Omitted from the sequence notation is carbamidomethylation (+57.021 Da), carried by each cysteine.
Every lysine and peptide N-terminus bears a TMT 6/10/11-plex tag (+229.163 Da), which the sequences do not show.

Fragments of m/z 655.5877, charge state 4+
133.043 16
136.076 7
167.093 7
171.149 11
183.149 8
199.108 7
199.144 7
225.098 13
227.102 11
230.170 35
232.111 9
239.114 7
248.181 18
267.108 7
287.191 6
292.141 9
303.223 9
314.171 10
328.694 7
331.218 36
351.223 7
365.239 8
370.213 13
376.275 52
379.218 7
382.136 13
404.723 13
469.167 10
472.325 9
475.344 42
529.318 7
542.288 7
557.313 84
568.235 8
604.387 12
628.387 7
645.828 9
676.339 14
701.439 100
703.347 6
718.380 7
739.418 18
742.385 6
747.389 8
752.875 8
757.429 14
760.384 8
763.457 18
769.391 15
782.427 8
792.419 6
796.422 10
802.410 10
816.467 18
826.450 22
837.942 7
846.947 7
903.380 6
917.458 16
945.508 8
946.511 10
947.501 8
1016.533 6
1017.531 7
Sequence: TPEVTCVVVDVSHEDPEVK and a sodium ion in place of a proton (+21.982 Da), position not fixed by the fragments
Probability: 90%
Lower-ranked matches: -
Identified fragments: imm C(cam) at 133.043 | int. VV-CO at 171.149 | int. PE-CO at 199.108 | int. VV at 199.144 | int. SH at 225.098 | int. PE at 227.102 | whole tag at 230.170 | int. HE-CO at 239.114 | int. HE at 267.108 | a1 at 303.223 | b1 at 331.218 | y4^2 at 351.223 | y1 at 376.275 | int. HED at 382.136 | int. SHED at 469.167 | y2 at 475.344 | a3 at 529.318 | b3 at 557.313 | y3 at 604.387 | y4 at 701.439 | y10^2 at 703.347 | b5-H2O at 739.418 | y11^2 at 752.875 | b5 at 757.429 | y12^2 at 802.410 | y5 at 816.467 | b6 at 917.458 | y6 at 945.508 | y6 M+1 at 946.511 | b7 at 1016.533 | b7 M+1 at 1017.531

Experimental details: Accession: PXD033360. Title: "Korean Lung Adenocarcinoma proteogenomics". Sampled organism(s): Homo sapiens. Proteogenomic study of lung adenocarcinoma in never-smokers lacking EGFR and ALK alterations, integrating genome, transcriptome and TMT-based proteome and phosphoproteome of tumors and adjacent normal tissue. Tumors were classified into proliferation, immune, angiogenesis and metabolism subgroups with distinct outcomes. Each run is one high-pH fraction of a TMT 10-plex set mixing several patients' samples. Conditions of this sample: material: lung tissue; clinical group: never-smoker lung adenocarcinoma without EGFR or ALK alteration; extract: tryptic peptides, high-pH reversed-phase fraction, global proteome; fraction: 19. Proteins were digested with trypsin. Setup: Q Exactive, HCD.